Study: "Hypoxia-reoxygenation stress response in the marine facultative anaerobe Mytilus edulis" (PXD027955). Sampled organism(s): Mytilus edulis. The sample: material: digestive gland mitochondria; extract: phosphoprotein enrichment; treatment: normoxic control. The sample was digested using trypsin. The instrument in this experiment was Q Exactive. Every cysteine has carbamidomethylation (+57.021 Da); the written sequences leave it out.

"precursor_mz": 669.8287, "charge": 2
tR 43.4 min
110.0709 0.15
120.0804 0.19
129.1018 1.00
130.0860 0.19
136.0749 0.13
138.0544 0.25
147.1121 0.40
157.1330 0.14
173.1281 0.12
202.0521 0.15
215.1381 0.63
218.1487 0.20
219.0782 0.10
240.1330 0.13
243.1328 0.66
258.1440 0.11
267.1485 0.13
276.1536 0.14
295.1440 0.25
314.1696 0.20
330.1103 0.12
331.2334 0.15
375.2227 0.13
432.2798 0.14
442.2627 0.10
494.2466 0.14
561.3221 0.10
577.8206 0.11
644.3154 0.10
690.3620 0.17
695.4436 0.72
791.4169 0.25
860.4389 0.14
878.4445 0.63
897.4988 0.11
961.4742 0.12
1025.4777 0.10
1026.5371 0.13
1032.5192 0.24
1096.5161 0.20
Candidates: {"LEAM(ox)STEETLAK": 0.99}
Elemental formula: C55H95N13O23S; Bond coverage: 10 of 11; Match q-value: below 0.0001; Precursor neutral mass: 1337.643 Da; Residues the ladder does not order: L1-E2
Peaks accounted for: 129.1018: y(1)-H2O | 130.0860: y(1)-NH3 | 147.1121: y(1) | 215.1381: a(2) | 218.1487: y(2) | 219.0782: internal AM(ox) | 243.1328: b(2) | 314.1696: b(3) | 331.2334: y(3) | 432.2798: y(4) | 561.3221: y(5) | 690.3620: y(6) | 791.4169: y(7) | 860.4389: y(8)-H2O | 878.4445: y(8) | 961.4742: y(9)-CH4SO | 1025.4777: y(9) | 1032.5192: y(10)-CH4SO | 1096.5161: y(10)